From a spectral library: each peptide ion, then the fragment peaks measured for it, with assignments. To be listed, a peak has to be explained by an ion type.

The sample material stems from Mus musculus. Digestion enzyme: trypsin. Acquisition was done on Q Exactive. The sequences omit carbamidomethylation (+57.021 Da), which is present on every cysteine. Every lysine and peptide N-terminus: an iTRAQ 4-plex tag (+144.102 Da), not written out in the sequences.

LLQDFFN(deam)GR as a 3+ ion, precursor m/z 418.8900
- 101.0710 Th, 2 [imm(Q)]
- 112.0870 Th, 2 [imm(R-NH3)]
- 120.0810 Th, 100 [imm(F)]
- 145.1080 Th, 11 [tag ion]
- 158.0920 Th, 9 [y1-NH3+]
- 175.1190 Th, 17 [y1+]
- 215.1140 Th, 6 [y2-NH3+]
- 230.1980 Th, 5 [a1+]
- 232.1400 Th, 51 [y2+]
- 258.1930 Th, 16 [b1+]
- 329.1550 Th, 2 [y3-H2O+]
- 330.1400 Th, 9 [y3-NH3+]
- 347.1670 Th, 30 [y3+]
- 371.2770 Th, 12 [b2+]
- 471.3420 Th, 3 [a3+]
- 477.2080 Th, 4 [y4-NH3+]
- 494.2360 Th, 22 [y4+]
- 499.3360 Th, 11 [b3+]
- 597.3380 Th, 5 [b4-NH3+]
- 614.3630 Th, 30 [b4+]
Confidence: very strong, 99%